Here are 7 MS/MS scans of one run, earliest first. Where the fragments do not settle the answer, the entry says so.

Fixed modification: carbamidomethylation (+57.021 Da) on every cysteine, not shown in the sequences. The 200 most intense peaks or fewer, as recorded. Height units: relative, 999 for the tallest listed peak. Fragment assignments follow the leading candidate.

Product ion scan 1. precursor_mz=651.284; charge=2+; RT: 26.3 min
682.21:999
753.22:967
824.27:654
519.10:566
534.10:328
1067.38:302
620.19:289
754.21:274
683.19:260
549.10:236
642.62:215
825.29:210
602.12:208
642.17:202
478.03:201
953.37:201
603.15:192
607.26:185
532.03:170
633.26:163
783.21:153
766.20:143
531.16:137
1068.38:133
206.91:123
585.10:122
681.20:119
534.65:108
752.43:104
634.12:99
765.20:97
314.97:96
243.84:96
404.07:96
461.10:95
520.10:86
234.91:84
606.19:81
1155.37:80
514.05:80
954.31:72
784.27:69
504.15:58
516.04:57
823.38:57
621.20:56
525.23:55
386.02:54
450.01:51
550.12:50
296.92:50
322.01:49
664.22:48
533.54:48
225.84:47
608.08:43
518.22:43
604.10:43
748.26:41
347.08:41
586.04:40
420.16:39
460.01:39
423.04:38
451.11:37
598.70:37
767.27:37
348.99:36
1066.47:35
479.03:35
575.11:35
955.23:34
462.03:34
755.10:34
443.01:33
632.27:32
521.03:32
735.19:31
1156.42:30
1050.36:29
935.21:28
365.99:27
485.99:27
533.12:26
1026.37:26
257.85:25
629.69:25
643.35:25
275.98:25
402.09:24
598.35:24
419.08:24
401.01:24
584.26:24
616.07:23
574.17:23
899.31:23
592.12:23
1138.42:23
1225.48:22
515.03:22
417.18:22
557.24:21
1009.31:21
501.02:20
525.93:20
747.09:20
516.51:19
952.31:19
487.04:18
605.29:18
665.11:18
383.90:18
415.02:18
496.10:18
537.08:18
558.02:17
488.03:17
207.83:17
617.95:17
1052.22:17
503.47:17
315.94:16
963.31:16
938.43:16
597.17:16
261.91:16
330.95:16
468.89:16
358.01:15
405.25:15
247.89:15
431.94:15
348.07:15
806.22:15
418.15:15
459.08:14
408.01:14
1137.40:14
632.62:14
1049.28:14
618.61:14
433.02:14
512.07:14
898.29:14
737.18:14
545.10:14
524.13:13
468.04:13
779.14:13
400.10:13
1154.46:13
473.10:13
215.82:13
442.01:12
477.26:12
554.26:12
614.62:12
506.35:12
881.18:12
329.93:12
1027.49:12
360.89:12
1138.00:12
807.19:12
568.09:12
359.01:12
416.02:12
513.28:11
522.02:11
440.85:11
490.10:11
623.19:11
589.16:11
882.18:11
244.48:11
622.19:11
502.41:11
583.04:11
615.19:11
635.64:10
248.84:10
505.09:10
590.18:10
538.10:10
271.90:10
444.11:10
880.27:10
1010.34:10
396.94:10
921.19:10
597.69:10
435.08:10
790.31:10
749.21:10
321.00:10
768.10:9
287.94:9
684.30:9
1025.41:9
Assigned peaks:
275.98	y2
347.08	y3
404.07	y4
519.10	y5
682.21	y6
753.22	y7
824.27	y8
953.37	y9
1067.38	y10
534.10	y10++
234.91	b2
348.99	b3
478.03	b4
549.10	b5
620.19	b6
783.21	b7
1026.37	b10
1155.37	b11
664.22	y6-H2O
735.19	y7-H2O
935.21	y9-H2O
1050.36	y10-NH3
460.01	b4-H2O
461.10	b4-NH3
531.16	b5-H2O
532.03	b5-NH3
602.12	b6-H2O
765.20	b7-H2O
766.20	b7-NH3
1009.31	b10-NH3
1138.42	b11-NH3
206.91	a2
450.01	a4
592.12	a6
642.17	precursor-H2O++
405.25	y4 isotope
462.03	b4-NH3 isotope
479.03	b4 isotope
520.10	y5 isotope
533.12	b5-NH3 isotope
550.12	b5 isotope
621.20	b6 isotope
665.11	y6-H2O isotope
683.19	y6 isotope
754.21	y7 isotope
767.27	b7-NH3 isotope
784.27	b7 isotope
825.29	y8 isotope
954.31	y9 isotope
1010.34	b10-NH3 isotope
1027.49	b10 isotope
1068.38	y10 isotope
1156.42	b11 isotope
Sequence: SFNEAAYN[+0.9840]GAEK (confidence 0.95)
Modified residues: deamidation on N8
Bonds covered: 10 of 11
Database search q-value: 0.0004
Measured neutral mass: 1300.553 Da

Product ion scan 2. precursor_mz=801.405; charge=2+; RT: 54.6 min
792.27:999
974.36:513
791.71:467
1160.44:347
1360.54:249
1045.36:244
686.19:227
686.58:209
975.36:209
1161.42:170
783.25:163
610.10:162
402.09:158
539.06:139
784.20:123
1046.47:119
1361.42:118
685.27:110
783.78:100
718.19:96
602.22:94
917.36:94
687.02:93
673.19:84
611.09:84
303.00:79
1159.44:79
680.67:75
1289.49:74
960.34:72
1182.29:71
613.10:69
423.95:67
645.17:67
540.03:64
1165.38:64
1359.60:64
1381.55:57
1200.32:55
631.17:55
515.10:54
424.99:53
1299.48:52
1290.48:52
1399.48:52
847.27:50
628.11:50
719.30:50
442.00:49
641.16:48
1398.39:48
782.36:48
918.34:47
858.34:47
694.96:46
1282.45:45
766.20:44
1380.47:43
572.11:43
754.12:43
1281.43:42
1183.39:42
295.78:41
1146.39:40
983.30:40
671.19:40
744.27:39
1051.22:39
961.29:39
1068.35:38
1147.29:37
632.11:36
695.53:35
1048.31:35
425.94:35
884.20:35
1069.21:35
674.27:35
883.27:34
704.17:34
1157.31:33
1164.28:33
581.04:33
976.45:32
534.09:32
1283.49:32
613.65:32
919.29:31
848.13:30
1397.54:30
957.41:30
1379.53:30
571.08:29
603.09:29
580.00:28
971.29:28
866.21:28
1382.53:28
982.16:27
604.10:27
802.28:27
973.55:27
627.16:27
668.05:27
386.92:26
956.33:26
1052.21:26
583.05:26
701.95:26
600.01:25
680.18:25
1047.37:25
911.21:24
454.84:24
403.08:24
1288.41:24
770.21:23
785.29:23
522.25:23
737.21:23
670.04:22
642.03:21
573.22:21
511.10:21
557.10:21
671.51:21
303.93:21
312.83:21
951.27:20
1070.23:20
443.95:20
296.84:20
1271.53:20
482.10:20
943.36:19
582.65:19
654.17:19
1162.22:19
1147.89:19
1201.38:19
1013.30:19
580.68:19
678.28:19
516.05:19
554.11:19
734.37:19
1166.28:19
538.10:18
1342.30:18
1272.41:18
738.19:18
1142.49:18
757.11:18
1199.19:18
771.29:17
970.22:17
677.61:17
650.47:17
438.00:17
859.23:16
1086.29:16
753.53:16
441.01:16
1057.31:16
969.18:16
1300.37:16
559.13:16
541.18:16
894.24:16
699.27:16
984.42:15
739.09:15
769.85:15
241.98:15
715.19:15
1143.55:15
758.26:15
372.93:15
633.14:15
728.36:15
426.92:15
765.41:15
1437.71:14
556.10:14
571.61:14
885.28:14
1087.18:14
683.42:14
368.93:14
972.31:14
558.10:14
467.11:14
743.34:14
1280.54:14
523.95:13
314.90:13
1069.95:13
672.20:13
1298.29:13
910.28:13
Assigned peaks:
303.00	y3
402.09	y4
602.22	y6
673.19	y7
917.36	y9
974.36	y10
1045.36	y11
1160.44	y12
1289.49	y13
1360.54	y14
442.00	b4
557.10	b5
628.11	b6
685.27	b7
1200.32	b12
1299.48	b13
956.33	y10-H2O
539.06	b5-H2O
610.10	b6-H2O
783.25	b8-NH3
911.21	b9-H2O
983.30	b10-NH3
1281.43	b13-H2O
1282.45	b13-NH3
1381.55	b14-NH3
792.27	precursor-H2O++
403.08	y4 isotope
603.09	y6 isotope
674.27	y7 isotope
918.34	y9 isotope
975.36	y10 isotope
984.42	b10-NH3 isotope
1046.47	y11 isotope
1161.42	y12 isotope
1201.38	b12 isotope
1283.49	b13-NH3 isotope
1290.48	y13 isotope
1300.37	b13 isotope
1361.42	y14 isotope
1382.53	b14-NH3 isotope
Sequence: QIAEN[+0.9840]AGDEASIVVGK (confidence 0.98)
Modified residues: deamidation on N5
Bonds covered: 10 of 15
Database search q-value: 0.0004
Measured neutral mass: 1600.795 Da

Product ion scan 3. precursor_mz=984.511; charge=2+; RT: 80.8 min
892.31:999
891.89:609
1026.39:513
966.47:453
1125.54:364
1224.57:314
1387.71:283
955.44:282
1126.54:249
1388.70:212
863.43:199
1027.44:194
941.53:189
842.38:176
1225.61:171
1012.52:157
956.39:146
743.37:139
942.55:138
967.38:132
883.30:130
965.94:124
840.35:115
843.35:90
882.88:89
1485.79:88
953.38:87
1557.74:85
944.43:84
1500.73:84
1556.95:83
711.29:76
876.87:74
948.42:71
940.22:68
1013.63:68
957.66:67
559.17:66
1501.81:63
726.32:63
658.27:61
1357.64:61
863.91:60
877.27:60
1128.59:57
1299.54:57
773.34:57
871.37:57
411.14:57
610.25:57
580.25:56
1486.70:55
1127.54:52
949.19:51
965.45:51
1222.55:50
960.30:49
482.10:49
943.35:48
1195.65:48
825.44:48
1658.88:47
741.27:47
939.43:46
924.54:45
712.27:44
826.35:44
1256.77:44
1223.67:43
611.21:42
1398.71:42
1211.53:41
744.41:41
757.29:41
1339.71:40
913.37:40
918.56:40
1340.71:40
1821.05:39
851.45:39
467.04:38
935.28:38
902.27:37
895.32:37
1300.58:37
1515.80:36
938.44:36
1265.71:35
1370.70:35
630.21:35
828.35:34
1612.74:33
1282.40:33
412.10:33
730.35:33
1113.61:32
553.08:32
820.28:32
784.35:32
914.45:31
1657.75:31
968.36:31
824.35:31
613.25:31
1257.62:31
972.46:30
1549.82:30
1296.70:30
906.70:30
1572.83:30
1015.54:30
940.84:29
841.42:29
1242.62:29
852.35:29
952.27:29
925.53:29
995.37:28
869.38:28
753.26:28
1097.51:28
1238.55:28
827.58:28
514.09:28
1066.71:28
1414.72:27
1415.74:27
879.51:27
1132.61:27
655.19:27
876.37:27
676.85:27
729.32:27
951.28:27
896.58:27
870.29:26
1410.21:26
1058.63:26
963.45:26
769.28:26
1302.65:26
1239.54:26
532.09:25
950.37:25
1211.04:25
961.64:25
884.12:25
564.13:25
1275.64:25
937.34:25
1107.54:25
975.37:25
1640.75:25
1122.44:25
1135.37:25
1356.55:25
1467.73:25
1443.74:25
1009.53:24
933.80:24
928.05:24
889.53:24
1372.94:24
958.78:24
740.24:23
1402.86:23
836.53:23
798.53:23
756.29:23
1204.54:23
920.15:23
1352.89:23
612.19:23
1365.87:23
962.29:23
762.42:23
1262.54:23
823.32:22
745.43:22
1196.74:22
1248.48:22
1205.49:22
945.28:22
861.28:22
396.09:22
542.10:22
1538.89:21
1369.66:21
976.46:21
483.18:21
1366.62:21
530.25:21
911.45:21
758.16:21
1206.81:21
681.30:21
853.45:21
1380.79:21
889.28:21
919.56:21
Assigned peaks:
411.14	y3
610.25	y6
711.29	y7
840.35	y8
955.44	y9
1026.39	y10
1125.54	y11
1224.57	y12
1387.71	y13
1500.73	y14
892.31	y17++
396.09	b4
580.25	b6
743.37	b7
842.38	b8
941.53	b9
1012.52	b10
1357.64	b13
1414.72	b14
1485.79	b15
1556.95	b16
1657.75	b17
823.32	y8-NH3
937.34	y9-H2O
1107.54	y11-H2O
1369.66	y13-H2O
882.88	y17-H2O++
726.32	b7-NH3
825.44	b8-NH3
1238.55	b12-H2O
1467.73	b15-H2O
1640.75	b17-NH3
712.27	y7 isotope
744.41	b7 isotope
841.42	y8 isotope
843.35	b8 isotope
942.55	b9 isotope
956.39	y9 isotope
1013.63	b10 isotope
1027.44	y10 isotope
1126.54	y11 isotope
1225.61	y12 isotope
1388.70	y13 isotope
1415.74	b14 isotope
1486.70	b15 isotope
1501.81	y14 isotope
Sequence: LAPNALYVVADETGAATYK selected as M+1 (confidence 0.99)
Modified residues: none
Bonds covered: 15 of 18
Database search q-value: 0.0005
Measured neutral mass: 1967.007 Da (M+1 peak)

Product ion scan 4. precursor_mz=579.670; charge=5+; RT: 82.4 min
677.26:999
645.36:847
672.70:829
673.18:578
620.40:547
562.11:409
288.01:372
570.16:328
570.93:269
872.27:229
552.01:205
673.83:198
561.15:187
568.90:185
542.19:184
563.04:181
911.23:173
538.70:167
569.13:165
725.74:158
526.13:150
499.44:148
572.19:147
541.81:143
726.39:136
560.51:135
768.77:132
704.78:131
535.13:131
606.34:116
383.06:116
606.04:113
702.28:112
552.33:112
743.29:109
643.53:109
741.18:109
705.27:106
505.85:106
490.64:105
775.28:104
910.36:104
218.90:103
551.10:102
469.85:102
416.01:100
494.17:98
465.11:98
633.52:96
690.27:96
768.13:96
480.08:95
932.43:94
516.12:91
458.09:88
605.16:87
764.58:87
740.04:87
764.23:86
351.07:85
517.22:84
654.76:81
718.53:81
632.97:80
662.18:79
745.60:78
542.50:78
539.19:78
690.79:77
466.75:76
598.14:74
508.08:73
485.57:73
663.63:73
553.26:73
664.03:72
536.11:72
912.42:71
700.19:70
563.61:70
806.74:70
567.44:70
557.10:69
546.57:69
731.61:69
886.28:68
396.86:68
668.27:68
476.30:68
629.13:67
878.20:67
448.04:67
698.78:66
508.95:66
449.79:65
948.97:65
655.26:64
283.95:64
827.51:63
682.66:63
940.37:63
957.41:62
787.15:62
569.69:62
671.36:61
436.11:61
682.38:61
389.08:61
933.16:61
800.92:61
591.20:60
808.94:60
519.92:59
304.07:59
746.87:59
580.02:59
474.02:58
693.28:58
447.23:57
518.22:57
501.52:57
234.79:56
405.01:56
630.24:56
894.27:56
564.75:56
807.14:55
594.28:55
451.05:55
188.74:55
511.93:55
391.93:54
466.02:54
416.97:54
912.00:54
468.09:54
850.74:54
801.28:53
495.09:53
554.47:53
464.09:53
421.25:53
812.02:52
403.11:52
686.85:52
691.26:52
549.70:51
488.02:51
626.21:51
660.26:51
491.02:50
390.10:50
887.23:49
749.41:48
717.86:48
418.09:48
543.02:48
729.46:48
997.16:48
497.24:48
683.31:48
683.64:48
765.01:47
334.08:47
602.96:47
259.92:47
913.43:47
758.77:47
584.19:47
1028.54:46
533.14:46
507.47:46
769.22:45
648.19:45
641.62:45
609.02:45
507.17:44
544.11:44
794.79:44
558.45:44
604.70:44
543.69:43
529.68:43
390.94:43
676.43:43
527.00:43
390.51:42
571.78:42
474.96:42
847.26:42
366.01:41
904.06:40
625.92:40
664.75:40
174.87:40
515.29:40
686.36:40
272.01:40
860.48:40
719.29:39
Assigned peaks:
288.01	y2
516.12	y4
562.11	y10++
690.27	y13++
645.36	b7
572.19	b11++
570.16	b6-H2O
704.78	y19+++ or b21+++
Sequence: STQVGDGHDMDHYAADAAAVVEHLDLR selected as M+1 (confidence 0.99)
Modified residues: none
Bonds covered: 6 of 26
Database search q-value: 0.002
Measured neutral mass: 2893.314 Da (M+1 peak)

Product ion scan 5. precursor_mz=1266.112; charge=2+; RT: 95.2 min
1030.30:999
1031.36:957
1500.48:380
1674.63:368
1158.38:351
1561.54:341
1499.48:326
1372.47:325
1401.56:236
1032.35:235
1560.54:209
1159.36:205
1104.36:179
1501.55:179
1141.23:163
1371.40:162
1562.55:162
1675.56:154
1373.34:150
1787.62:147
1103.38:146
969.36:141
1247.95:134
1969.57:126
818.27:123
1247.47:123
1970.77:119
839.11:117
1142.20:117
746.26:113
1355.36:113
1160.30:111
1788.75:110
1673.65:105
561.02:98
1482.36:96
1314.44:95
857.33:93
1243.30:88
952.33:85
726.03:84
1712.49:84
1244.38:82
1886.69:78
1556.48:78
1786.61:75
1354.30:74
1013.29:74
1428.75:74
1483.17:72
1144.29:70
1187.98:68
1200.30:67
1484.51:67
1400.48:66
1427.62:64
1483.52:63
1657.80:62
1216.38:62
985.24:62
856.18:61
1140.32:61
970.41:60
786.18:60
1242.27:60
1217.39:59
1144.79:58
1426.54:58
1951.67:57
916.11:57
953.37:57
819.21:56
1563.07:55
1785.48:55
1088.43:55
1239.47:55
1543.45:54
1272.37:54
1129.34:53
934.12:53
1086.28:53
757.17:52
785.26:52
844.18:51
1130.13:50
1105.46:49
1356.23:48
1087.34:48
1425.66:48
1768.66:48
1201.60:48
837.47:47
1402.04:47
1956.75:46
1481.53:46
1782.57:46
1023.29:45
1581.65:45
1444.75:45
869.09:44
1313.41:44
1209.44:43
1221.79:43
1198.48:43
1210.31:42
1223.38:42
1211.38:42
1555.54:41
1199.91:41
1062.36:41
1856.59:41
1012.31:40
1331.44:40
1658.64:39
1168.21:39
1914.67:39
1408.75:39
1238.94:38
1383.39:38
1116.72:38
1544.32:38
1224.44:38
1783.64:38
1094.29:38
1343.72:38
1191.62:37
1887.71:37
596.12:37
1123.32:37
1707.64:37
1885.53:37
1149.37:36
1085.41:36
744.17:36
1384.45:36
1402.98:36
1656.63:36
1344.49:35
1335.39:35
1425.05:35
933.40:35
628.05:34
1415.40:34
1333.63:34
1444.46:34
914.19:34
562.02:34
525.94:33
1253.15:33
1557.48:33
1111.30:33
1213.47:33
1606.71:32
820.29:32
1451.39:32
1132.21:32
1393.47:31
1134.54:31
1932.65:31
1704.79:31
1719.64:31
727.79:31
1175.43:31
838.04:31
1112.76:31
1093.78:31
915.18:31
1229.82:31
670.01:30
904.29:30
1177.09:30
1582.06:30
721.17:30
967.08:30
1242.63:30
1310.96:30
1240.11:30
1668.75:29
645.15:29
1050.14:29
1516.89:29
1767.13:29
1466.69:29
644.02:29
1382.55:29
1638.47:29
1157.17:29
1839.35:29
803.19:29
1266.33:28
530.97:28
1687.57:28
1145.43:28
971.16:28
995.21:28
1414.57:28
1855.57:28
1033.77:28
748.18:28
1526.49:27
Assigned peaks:
561.02	y5
818.27	y8
1030.30	y10
1158.38	y11
1560.54	y14
1673.65	y15
645.15	b6
857.33	b8
1372.47	b12
1500.48	b13
1712.49	b15
1856.59	b17
1012.31	y10-H2O
1013.29	y10-NH3
1382.55	y13-H2O
1656.63	y15-NH3
628.05	b6-NH3
726.03	b7-H2O
839.11	b8-H2O
952.33	b9-H2O
1355.36	b12-NH3
562.02	y5 isotope
819.21	y8 isotope
1159.36	y11 isotope
1356.23	b12-NH3 isotope
1373.34	b12 isotope
1501.55	b13 isotope
Sequence: DVEN[+0.9840]GEVIICEIQPDGSISIDAR selected as M+1 (confidence 0.65) / DVENGEVIICEIQPDGSISIDAR selected as M+2 (confidence 0.15) / DVENGEVIICEIQ[+0.9840]PDGSISIDAR selected as M+1 (confidence 0.10)
A deamidated peptide is hard to tell from a heavier isotope of the unmodified one.
Measured neutral mass: 2530.209 Da (M+1 peak)

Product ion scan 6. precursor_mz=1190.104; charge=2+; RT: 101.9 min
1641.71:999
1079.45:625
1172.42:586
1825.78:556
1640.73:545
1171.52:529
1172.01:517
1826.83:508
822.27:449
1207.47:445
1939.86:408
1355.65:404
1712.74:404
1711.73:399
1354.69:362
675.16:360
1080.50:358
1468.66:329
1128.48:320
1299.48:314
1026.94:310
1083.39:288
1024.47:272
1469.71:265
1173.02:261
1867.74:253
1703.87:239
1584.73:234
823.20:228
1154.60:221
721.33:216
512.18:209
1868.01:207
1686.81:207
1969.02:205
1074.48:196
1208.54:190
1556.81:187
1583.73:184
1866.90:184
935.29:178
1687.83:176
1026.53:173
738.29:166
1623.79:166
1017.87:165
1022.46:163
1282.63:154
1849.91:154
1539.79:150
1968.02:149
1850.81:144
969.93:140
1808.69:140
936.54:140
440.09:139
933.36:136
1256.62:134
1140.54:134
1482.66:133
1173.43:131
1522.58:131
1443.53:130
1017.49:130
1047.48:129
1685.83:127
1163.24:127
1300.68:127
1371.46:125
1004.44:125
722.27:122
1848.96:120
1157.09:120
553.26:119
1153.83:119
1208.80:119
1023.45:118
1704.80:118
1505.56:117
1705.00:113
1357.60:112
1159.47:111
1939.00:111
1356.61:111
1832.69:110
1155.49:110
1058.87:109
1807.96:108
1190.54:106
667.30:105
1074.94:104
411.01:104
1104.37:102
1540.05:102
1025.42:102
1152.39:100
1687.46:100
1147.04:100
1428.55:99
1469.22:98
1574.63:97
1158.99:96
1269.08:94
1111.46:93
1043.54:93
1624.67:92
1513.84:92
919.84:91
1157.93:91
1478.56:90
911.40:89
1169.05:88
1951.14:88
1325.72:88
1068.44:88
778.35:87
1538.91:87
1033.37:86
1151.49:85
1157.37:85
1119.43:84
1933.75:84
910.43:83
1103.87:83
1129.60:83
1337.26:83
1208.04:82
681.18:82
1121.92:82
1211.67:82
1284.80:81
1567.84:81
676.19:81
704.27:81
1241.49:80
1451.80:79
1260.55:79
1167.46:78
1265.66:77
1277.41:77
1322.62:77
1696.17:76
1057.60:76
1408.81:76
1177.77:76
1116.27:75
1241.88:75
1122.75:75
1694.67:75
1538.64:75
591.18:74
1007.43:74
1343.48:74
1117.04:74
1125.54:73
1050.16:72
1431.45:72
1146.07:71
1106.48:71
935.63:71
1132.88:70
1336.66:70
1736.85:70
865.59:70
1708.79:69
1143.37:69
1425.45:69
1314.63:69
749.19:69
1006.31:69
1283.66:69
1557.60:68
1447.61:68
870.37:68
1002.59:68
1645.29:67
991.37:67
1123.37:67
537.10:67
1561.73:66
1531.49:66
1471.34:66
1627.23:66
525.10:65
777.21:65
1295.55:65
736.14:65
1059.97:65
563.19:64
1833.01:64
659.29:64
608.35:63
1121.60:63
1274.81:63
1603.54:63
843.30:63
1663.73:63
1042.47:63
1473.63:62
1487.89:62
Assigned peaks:
411.01	y3
512.18	y4
675.16	y5
822.27	y6
935.29	y7
1022.46	y8
1079.45	y9
1207.47	y10
1354.69	y11
1468.66	y12
1583.73	y13
1640.73	y14
1711.73	y15
1825.78	y16
1939.00	y17
969.93	y17++
1026.94	y18++
440.09	b4
553.26	b5
667.30	b6
738.29	b7
910.43	b9
1024.47	b10
1171.52	b11
1299.48	b12
1556.81	b15
1703.87	b16
1866.90	b17
1968.02	b18
1004.44	y8-H2O
1336.66	y11-H2O
1694.67	y15-NH3
721.33	b7-NH3
778.35	b8-NH3
1007.43	b10-NH3
1538.64	b15-H2O
1685.83	b16-H2O
1686.81	b16-NH3
676.19	y5 isotope
722.27	b7-NH3 isotope
823.20	y6 isotope
1023.45	y8 isotope
1025.42	b10 isotope
1080.50	y9 isotope
1300.68	b12 isotope
1704.80	b16 isotope
1712.74	y15 isotope
1826.83	y16 isotope
1867.74	b17 isotope
1969.02	b18 isotope
Sequence: NVLLLNAGDNFQGSLFYTTYK selected as M+1 (confidence 0.80) / NIVLLNAGDNFQGSLFYTTYK selected as M+1 (confidence 0.20)
The fragments do not clearly separate these candidates.
Measured neutral mass: 2378.193 Da (M+1 peak)

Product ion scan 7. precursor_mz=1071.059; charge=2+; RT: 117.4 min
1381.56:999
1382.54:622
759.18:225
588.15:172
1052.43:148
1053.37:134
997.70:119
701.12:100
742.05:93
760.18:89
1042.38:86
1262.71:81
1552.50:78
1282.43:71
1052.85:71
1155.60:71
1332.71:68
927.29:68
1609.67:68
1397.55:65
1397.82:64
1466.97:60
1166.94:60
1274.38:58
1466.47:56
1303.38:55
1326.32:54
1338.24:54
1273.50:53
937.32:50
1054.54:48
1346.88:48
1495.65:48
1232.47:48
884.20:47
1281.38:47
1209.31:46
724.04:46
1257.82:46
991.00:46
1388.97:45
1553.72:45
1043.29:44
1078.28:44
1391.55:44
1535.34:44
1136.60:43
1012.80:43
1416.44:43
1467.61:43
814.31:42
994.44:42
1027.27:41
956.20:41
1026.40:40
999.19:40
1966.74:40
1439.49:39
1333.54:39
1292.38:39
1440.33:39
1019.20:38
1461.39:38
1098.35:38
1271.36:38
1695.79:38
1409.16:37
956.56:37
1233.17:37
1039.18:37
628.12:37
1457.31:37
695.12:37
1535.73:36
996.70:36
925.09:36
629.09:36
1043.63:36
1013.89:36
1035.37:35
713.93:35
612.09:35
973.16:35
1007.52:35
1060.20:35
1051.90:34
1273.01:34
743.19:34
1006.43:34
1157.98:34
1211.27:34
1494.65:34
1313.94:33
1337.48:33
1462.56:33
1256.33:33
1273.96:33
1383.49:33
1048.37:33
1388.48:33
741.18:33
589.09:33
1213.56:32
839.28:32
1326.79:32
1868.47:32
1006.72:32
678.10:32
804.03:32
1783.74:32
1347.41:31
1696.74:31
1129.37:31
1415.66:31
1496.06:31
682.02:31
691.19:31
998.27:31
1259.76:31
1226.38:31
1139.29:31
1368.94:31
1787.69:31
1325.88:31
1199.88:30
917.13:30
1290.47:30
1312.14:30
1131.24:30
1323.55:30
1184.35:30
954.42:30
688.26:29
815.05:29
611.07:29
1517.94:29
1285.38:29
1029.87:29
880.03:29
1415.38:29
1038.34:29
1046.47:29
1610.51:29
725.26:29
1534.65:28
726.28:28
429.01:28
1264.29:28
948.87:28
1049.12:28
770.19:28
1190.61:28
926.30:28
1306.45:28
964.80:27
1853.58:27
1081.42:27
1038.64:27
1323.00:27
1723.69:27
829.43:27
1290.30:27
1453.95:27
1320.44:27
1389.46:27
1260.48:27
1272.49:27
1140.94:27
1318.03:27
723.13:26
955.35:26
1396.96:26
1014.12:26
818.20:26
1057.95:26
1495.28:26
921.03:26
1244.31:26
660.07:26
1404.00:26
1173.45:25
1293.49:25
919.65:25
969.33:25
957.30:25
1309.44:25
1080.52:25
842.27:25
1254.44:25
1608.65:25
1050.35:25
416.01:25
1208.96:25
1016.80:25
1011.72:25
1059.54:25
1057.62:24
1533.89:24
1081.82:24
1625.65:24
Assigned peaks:
588.15	y6
701.12	y7
814.31	y8
927.29	y9
1042.38	y10
1381.56	y13
1494.65	y14
759.18	b7
1098.35	b10
1439.49	b13
1609.67	b15
1723.69	b17
628.12	b6-H2O
741.18	b7-H2O
742.05	b7-NH3
1309.44	b12-NH3
1534.65	b14-H2O
589.09	y6 isotope
743.19	b7-NH3 isotope
760.18	b7 isotope
1043.29	y10 isotope
1382.54	y13 isotope
1440.33	b13 isotope
1610.51	b15 isotope
Sequence: DELSSNIPELDLLLGGGLER selected as M+1 (confidence 0.95)
Modified residues: none
Bonds covered: 9 of 19
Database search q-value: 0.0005
Measured neutral mass: 2140.103 Da (M+1 peak)

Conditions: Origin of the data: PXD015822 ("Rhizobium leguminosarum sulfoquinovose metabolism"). The sample was prepared from Rhizobium cf. leguminosarum. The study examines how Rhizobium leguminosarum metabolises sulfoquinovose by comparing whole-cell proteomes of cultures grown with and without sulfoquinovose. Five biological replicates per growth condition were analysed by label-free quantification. Sample conditions: material: whole cell lysate; treatment: sulfoquinovose. Protein cleavage by trypsin. Note that the data were acquired on LTQ Orbitrap Elite with CID fragmentation. Fragments were measured at unit resolution, so match them within 0.5 m/z.